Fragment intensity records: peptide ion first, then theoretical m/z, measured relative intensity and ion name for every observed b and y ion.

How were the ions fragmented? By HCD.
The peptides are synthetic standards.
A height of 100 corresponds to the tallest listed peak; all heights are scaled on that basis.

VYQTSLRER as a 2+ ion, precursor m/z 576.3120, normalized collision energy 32
175.119	75	y1
263.139	50	b2
445.246	50	y7 2+
526.778	100	y8 2+
761.426	25	y6
889.485	25	y7
977.505	50	b8

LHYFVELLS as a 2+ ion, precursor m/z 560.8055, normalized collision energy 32
106.050	33	y1
110.071	4	immonium H
219.134	24	y2
251.150	14	b2
414.214	16	b3
451.742	2	b7 2+
560.329	10	y5
660.350	17	b5
789.393	100	b6
902.477	66	b7
1007.520	11	y8

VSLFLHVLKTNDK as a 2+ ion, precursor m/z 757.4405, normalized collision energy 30
147.113	21	y1
187.108	7	b2
262.140	14	y2
300.192	29	b3
376.183	14	y3
447.260	29	b4
477.230	43	y4
477.772	21	y8 2+
534.314	21	y9 2+
560.344	14	b5
605.325	29	y5
607.848	29	y10 2+
664.390	43	y11 2+
684.388	21	b12 2+
697.403	36	b6
707.906	43	y12 2+
718.409	57	y6
796.472	43	b7
817.478	57	y7
909.556	21	b8
954.537	100	y8
1037.651	7	b9
1067.621	36	y9
1138.698	7	b10
1214.689	7	y10
1367.768	14	b12

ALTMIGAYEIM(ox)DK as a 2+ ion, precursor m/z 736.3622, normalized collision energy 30
147.113	8	y1
185.128	21	b2
262.140	5	y2
286.176	45	b3
409.175	17	y3
417.217	20	b4
522.259	11	y4
528.258	4	y9 2+
530.301	4	b5
651.302	11	y5
814.365	18	y6
885.402	15	y7
942.424	100	y8
1055.508	41	y9
1186.548	11	y10
1287.596	9	y11

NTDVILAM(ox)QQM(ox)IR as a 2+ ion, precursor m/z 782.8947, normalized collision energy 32
175.119	15	y1
216.098	100	b2
288.203	6	y2
331.125	95	b3
419.699	1	y6 2+
430.193	67	b4
435.238	9	y3
455.218	2	y7 2+
511.760	1	y8 2+
543.277	18	b5
563.297	12	y4
656.361	2	b6
691.356	17	y5
838.391	27	y6
909.428	56	y7
1022.512	61	y8
1135.596	34	y9
1234.665	6	y10
1349.692	6	y11

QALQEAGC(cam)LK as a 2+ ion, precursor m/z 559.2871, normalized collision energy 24
147.113	42	y1
200.103	32	b2
260.197	13	y2
313.187	49	b3
403.197	31	y7 2+
420.228	7	y3
441.246	9	b4
459.739	32	y8 2+
477.249	56	y4
495.258	9	y9 2+
548.286	81	y5
570.288	10	b5
677.329	100	y6
805.387	78	y7
918.471	82	y8
989.508	13	y9

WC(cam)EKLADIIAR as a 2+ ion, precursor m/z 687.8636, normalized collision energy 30
175.119	46	y1
347.117	47	b2
359.240	11	y3
472.324	46	y4
476.160	19	b3
587.351	12	y5
594.824	80	y10 2+
658.388	74	y6
717.339	11	b5
771.472	100	y7
899.567	43	y8
903.403	10	b7
1028.610	84	y9
1188.641	19	y10

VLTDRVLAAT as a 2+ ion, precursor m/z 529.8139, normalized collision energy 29
120.066	65	y1
191.103	41	y2
213.160	56	b2
262.140	6	y3
314.207	3	b3
342.706	3	b6 2+
375.224	2	y4
399.248	6	b7 2+
434.766	12	b8 2+
470.285	4	b9 2+
585.336	8	b5
630.393	3	y6
684.404	11	b6
745.420	8	y7
797.488	34	b7
846.468	100	y8
868.525	59	b8
939.562	37	b9
959.552	11	y9

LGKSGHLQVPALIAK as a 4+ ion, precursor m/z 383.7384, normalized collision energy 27
147.113	33	y1
166.121	6	y3 2+
171.113	6	b2
218.150	60	y2
222.663	2	y4 2+
274.492	1	b8 3+
306.708	16	y6 2+
331.234	48	y3
347.206	5	b7 2+
411.235	84	b8 2+
444.318	32	y4
460.769	100	b9 2+
509.296	13	b10 2+
515.355	17	y5
544.814	43	b11 2+
580.320	10	b6
601.356	5	b12 2+
612.408	14	y6
693.404	9	b7
821.463	10	b8
920.531	14	b9
1088.621	4	b11